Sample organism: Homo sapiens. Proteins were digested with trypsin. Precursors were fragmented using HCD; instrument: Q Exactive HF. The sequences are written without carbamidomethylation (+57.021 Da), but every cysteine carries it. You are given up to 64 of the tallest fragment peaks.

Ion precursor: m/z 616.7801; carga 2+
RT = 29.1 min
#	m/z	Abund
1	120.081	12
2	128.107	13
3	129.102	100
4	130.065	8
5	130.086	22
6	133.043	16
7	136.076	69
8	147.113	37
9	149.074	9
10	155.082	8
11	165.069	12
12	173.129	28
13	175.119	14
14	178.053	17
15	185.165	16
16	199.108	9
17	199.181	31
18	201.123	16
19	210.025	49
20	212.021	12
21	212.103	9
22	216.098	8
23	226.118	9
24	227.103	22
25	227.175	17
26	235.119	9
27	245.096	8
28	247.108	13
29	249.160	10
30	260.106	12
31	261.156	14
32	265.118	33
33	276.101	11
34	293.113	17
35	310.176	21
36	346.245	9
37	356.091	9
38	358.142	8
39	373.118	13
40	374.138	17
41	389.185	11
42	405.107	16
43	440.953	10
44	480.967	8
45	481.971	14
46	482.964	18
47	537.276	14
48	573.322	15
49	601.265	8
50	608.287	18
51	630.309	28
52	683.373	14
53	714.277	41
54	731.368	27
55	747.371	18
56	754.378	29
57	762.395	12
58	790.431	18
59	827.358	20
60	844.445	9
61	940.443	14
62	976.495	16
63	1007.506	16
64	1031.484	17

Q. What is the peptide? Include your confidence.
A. EYLICEDYK
Posterior probability: 99%
Other candidates: nothing close

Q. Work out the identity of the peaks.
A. 129.102 = y1-H2O | 130.086 = y1-NH3 | 133.043 = C(cam) immonium | 136.076 = Y immonium | 147.113 = y1 | 265.118 = a2 | 293.113 = b2 | 310.176 = y2 | 405.107 = internal-CED | 714.277 = y5 | 827.358 = y6 | 940.443 = y7

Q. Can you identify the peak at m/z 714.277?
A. The peak at m/z 714.277 is y5: the last 5 residues (CEDYK), charge 1+.

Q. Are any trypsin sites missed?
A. Zero missed sites.

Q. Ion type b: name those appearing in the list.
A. b2.

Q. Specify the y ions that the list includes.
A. y1, y2, y5, y6 and y7.